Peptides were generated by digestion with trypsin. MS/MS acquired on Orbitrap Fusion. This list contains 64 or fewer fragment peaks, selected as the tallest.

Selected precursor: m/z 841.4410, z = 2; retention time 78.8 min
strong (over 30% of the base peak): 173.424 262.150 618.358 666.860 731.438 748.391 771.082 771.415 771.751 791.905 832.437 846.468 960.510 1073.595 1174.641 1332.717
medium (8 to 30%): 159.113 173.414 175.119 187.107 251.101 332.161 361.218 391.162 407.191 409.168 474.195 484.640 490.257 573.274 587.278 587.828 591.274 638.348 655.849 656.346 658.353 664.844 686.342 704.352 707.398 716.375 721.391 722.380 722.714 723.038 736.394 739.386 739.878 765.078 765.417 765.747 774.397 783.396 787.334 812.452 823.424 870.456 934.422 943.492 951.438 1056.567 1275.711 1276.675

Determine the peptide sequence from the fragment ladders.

The precursor's neutral mass is 1680.867 Da, given m/z 841.4410 and charge 2+.

Stepping through the y ions from the C-terminus, beginning from water plus a proton (19.018):
y1 175.119: +156.101 = R
y2 262.150: +87.031 = S
y3 361.218: +99.068 = V
y4 490.257: +129.039 = E
y5 618.358: +128.101 = K
y6 731.438: +113.080 = L/I
y7 846.468: +115.030 = D
y8 960.510: +114.042 = N
y9 1073.595: +113.085 = L/I
y10 1174.641: +101.046 = T
y12 1332.717: +158.076 = a mass that would fit A + S, or G + T
From the end of the y ladder to the whole peptide (MH+): 349.16 = a mass that would fit W + Y

b series, read from the N-terminus, starting from a proton (1.007):
b2 187.107: +186.100 = a mass that would fit S + V
b4 407.191: +220.084 = a mass that would fit G + Y
b? 722.380: +315.189 = unidentified residues
b? 951.438: +229.058 = a mass that would fit D + N

Joining the ladders at b 187.107 and y 1332.717: 163.06 = Y
Joining the ladders at b 407.191 and y 1332.717: 57.03 = G
Joining the ladders at b 407.191 and y 1174.641: 101.05 = T

Partial sequence: {186.100}YGTTLNDLKEVSR. Mass does not tell L from I, so L stands for either.

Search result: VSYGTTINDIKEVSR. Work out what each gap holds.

The gap of 186.100 is VS, calculated 186.100.
The peptide's calculated mass is 1680.868 Da.

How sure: 99%
Ions assigned: y1 +R (175.119), y2 +S (262.150), y3 +V (361.218), y4 +E (490.257), y5 +K (618.358), y6 +I (731.438), y7 +D (846.468), y8 +N (960.510), y9 +I (1073.595), y10 +T (1174.641), y10(2+) (587.828), y11(2+) +T (638.348), y12 +G (1332.717), y12(2+) (666.860), y13(2+) +Y (748.391), y14(2+) +S (791.905), b2 +VS (187.107), b4 +YG (407.191), b7 +TTI (722.380), b9 +ND (951.438), y8-17 (943.492), y9-17 (1056.567), y12-17(2+) (658.353), y13-18(2+) (739.386), y13-17(2+) (739.878), y14-17(2+) (783.396), b3-18 (332.161), b6-18 (591.274), b7-18 (704.352), b9-17 (934.422), a2 (159.113), precursor-18(2+) (832.437), int(SY) (251.101), int(SYGT) (409.168)